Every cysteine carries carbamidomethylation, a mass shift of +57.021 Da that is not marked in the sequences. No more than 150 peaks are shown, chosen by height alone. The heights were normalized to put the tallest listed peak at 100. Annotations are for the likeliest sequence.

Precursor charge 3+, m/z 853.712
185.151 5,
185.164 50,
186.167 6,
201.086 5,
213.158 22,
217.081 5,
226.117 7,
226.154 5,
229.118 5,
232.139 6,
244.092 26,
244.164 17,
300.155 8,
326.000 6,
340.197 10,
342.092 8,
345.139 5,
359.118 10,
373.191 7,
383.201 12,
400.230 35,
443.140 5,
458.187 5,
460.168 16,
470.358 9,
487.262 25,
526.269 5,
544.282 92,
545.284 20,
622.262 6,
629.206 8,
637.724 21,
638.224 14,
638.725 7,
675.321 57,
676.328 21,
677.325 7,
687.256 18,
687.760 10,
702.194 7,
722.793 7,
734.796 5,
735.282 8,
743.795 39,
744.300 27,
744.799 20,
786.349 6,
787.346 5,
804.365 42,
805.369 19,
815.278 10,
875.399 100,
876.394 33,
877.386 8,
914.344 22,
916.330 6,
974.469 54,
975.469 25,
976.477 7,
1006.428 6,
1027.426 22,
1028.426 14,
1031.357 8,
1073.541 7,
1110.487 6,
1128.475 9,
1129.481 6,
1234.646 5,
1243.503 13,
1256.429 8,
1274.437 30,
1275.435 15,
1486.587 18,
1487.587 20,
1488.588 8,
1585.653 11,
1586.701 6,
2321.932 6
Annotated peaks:
| m/z | ion |
|---|---|
| 232.139 | y2 |
| 400.230 | y4 |
| 487.262 | y5 |
| 544.282 | y6 |
| 675.321 | y7 |
| 804.365 | y8 |
| 875.399 | y9 |
| 974.469 | y10 |
| 1073.541 | y11 |
| 213.158 | b2 |
| 373.191 | b3 |
| 914.344 | b7 |
| 1027.426 | b8 |
| 1128.475 | b9 |
| 1243.503 | b10 |
| 622.262 | b10^2 |
| 1486.587 | b12 |
| 743.795 | b12^2 |
| 1585.653 | b13 |
| 383.201 | y4-NH3 |
| 526.269 | y6-H2O |
| 786.349 | y8-H2O |
| 734.796 | b12-H2O^2 |
| 735.282 | b12-NH3^2 |
| 185.164 | a2 |
| 201.086 | internal AE |
| 217.081 | internal TD |
| 226.117 | internal PAG |
| 244.092 | internal DQ |
| 300.155 | internal VAE |
| 345.139 | internal TDQ |
| 359.118 | internal DQD |
| 458.187 | internal DQDV |
| 460.168 | internal TDQD |
| 186.167 | a2+i |
| 545.284 | y6+i |
| 676.328 | y7+i |
| 677.325 | y7+2i |
| 744.300 | b12^2+i |
| 744.799 | b12^2+2i |
| 787.346 | y8-H2O+i |
| 805.369 | y8+i |
| 975.469 | y10+i |
| 976.477 | y10+2i |
| 1028.426 | b8+i |
| 1129.481 | b9+i |
| 1487.587 | b12+i |
| 1488.588 | b12+2i |
Possible peptides: {"IVCCDHELTDQDVVAEMGSPAGR": "very high"}
Modifications: only the fixed ones; Chemical formula: C103H167N31O39S3; Matched intensity: 76%; Source protein: Uncharacterized protein (NITMOv2_0181, A0A0K2G6M2); Location: 35-57; Order taken from the database: I1-V2, C4-E7, Q11-D12, P20-A21, G22-R23

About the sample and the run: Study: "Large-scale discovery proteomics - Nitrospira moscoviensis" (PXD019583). The sample was prepared from Nitrospira moscoviensis. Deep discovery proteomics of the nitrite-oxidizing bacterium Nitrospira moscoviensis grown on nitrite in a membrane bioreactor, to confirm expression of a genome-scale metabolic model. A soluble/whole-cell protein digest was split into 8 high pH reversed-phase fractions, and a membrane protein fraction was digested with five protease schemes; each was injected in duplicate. Conditions of this sample: run type: fraction series; strain: M-1; genome: NZ_CP011801.1; material: cells; medium: NOB mineral salts medium with nitrite; setting: membrane bioreactor, steady state; extract: soluble protein fraction, high pH reversed-phase fractionated; fraction: high pH fraction 3. Digestion: trypsin. MS used: Q Exactive.